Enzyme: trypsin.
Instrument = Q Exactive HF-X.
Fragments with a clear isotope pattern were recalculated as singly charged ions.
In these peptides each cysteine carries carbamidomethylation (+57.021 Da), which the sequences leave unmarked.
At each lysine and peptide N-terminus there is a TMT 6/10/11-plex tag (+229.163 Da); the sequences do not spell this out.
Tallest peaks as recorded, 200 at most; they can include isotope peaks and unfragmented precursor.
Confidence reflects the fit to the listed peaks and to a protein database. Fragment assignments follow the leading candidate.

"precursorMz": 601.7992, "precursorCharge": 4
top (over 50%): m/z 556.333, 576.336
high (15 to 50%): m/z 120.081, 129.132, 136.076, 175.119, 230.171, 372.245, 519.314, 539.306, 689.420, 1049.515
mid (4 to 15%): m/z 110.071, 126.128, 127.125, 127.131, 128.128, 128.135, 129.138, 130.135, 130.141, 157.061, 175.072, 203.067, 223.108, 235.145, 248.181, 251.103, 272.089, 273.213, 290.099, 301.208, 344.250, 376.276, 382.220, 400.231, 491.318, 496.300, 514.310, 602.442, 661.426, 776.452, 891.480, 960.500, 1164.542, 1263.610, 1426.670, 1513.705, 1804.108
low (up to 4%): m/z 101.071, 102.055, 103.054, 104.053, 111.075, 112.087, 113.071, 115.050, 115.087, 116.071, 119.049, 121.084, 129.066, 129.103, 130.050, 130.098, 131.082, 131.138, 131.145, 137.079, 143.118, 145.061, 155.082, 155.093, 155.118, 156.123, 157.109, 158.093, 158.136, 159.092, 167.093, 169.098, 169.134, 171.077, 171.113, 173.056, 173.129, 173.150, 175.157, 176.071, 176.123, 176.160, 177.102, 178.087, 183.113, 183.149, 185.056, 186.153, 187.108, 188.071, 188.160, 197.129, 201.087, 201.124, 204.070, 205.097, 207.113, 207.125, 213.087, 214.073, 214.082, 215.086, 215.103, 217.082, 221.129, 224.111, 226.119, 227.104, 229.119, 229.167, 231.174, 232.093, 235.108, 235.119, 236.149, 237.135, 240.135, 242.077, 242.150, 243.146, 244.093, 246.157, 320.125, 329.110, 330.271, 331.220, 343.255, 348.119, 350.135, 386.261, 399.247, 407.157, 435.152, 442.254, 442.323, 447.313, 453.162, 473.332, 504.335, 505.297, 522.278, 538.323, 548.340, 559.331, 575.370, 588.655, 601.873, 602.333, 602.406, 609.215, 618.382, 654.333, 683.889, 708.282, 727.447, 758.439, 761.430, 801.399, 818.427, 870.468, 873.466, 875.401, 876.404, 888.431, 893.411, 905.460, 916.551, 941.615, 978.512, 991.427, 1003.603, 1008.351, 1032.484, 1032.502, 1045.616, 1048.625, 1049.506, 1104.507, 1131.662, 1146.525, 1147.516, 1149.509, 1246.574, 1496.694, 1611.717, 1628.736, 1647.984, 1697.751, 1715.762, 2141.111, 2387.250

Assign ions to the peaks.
{"175.119": "y1", "331.220": "y2", "556.333": "y4", "818.427": "y6", "905.460": "y7", "1049.515": "y9", "1164.542": "y10", "1263.610": "y11", "1426.670": "y12", "1513.705": "y13", "1628.736": "y14", "1715.762": "y15", "301.208": "b1", "372.245": "b2", "519.314": "b3", "576.336": "b4", "689.420": "b5", "776.452": "b6", "891.480": "b7", "978.512": "b8", "157.109": "y1-H2O", "158.093": "y1-NH3", "442.254": "y3-NH3", "538.323": "y4-H2O", "539.306": "y4-NH3", "654.333": "y5-NH3", "801.399": "y6-NH3", "888.431": "y7-NH3", "1032.484": "y9-NH3", "1146.525": "y10-H2O", "1147.516": "y10-NH3", "1246.574": "y11-NH3", "1611.717": "y14-NH3", "1697.751": "y15-H2O", "758.439": "b6-H2O", "873.466": "b7-H2O", "960.500": "b8-H2O", "273.213": "a1", "344.250": "a2", "491.318": "a3", "548.340": "a4", "661.426": "a5", "143.118": "internal GI-CO", "145.061": "internal GS", "157.061": "internal SS-H2O", "171.113": "internal GI", "173.056": "internal DG", "173.129": "internal IS-CO", "175.072": "internal SS", "177.102": "internal FG-CO", "183.113": "internal IS-H2O", "185.056": "internal SD-H2O", "187.108": "internal VD-CO", "201.124": "internal IS", "203.067": "internal SD", "205.097": "internal FG", "207.113": "internal SF-CO", "213.087": "internal DP", "214.082": "internal GSS-H2O", "215.103": "internal VD", "223.108": "internal SY-CO", "226.119": "internal PQ", "232.093": "internal GSS", "235.108": "internal SF", "251.103": "internal SY", "272.089": "internal SDS-H2O", "290.099": "internal SDS", "350.135": "internal SFD", "382.220": "internal PQR", "453.162": "internal SDSY", "101.071": "Q immonium", "112.087": "R-NH3 immonium", "120.081": "F immonium", "136.076": "Y immonium", "230.171": "tag ion", "126.128": "reporter ion", "127.125": "reporter ion", "127.131": "reporter ion", "128.128": "reporter ion", "128.135": "reporter ion", "129.132": "reporter ion", "129.138": "reporter ion", "130.135": "reporter ion", "130.141": "reporter ion", "131.138": "reporter ion", "131.145": "reporter ion", "121.084": "F immonium isotope", "137.079": "Y immonium isotope", "176.123": "y1 isotope", "204.070": "internal SD isotope", "215.086": "internal GSS-H2O isotope", "224.111": "internal SY-CO isotope", "231.174": "tag ion isotope"}

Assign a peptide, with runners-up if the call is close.
AAFGISDSYVDGSSFDPQRR
Posterior probability: 99%

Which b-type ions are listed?
b1, b2, b3, b4, b5, b6, b7 and b8.

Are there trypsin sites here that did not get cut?
1 found, after R19.